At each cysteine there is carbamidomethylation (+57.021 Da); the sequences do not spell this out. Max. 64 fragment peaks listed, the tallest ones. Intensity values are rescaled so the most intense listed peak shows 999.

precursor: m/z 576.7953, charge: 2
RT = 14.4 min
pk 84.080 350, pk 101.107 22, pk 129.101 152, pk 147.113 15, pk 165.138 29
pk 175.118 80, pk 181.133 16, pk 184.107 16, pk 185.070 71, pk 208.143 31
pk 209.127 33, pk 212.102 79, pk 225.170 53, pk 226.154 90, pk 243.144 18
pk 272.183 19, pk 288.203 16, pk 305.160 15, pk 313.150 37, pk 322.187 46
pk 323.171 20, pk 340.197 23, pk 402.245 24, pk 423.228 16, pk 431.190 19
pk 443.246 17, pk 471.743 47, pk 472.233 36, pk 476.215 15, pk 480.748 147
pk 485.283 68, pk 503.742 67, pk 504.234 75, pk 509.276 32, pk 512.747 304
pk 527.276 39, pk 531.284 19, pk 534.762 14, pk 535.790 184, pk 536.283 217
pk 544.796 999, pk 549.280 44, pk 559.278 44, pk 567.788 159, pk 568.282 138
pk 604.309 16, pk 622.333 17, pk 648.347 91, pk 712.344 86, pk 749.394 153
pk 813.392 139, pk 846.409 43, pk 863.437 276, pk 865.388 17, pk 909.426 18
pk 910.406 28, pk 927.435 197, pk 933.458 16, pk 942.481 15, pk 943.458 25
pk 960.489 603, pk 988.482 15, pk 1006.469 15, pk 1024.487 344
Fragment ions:
| m/z | ion |
|---|---|
| 84.08 | imm. K-17 |
| 101.11 | a1 |
| 175.12 | y1 |
| 208.14 | b2-18 |
| 209.13 | b2-17 |
| 226.15 | b2 |
| 288.20 | y2 |
| 313.15 | int PNT |
| 322.19 | b3-18 |
| 323.17 | b3-17 |
| 340.20 | b3 |
| 402.25 | y3 |
| 476.22 | int PNTY |
| 480.75 | y8-64(2+) |
| 485.28 | y4-64 |
| 503.74 | y8-18(2+) |
| 504.23 | y8-17(2+) |
| 512.75 | y8(2+) |
| 544.80 | parent-64(2+) |
| 549.28 | y4 |
| 567.79 | parent-18(2+) |
| 568.28 | parent-17(2+) |
| 604.31 | b5 |
| 648.35 | y5-64 |
| 712.34 | y5 |
| 749.39 | y6-64 |
| 813.39 | y6 |
| 863.44 | y7-64 |
| 865.39 | b7 |
| 909.43 | y7-18 |
| 910.41 | y7-17 |
| 927.44 | y7 |
| 960.49 | y8-64 |
| 1006.47 | y8-18 |
| 1024.49 | y8 |
Rank 1: KPNTYM(+15.99)NIR [0.99]
Formula: C49H81N15O15S
Theoretical neutral mass: 1151.5757 Da
Backbone bonds with an ion: 8 of 8
Source protein: Peptidase S54 rhomboid domain-containing protein (KIW84_012047, A0A9D5GVL2)
Position in protein: 129-137
Measured neutral mass: 1151.576 Da
Stretches of unproven order: none

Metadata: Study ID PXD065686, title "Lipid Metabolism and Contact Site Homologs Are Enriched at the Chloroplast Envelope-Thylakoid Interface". Taxonomy: Lathyrus oleraceus. Sample conditions: material: chloroplast membrane fraction; extract: sucrose gradient membrane fraction, in-gel tryptic digest. The proteins were cleaved with trypsin. MS/MS acquired on Orbitrap Eclipse.